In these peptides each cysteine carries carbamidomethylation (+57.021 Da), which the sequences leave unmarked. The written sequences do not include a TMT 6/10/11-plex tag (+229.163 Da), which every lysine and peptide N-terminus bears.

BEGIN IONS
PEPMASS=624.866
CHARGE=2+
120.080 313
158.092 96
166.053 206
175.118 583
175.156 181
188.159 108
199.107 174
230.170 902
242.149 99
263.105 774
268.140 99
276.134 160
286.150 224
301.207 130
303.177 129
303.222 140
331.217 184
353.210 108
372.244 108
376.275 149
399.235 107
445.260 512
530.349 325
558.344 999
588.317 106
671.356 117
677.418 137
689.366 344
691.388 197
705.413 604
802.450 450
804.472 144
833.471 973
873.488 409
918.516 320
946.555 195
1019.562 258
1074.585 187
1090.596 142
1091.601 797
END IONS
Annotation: y1 +R = 175.118 | y2 +Q = 303.177 | y5 +FQI = 691.388 | y6 +I = 804.472 | y7 +N = 918.516 | b1 +T = 331.217 | b2 +N = 445.260 | b3 +I = 558.344 | b4 +F = 705.413 | b5 +Q = 833.471 | b6 +I = 946.555 | y1-NH3 = 158.092 | y2-NH3 = 286.150 | y3-NH3 = 399.235 | a1 = 303.222 | a3 = 530.349 | a4 = 677.418 | internal QI = 242.149 | internal FQ = 276.134 | immonium F = 120.080 | cleaved tag = 230.170
Rank 1: TNIFQIQR - confident, 99%
Mods: only the fixed ones; Formula: C53[13C]4H94N15[15N]O15; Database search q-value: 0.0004; From protein: E3 ubiquitin-protein ligase HUWE1 (Huwe1, Q7TMY8); Measured neutral mass: 1247.717 Da; Order not shown by the fragments: none

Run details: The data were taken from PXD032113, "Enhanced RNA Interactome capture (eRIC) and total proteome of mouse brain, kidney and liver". This one is from Mus musculus. Sample conditions: strain: C57BL/6J; genotype: wild type. For digestion, trypsin was used. Mass spectrometer: Orbitrap Fusion Lumos.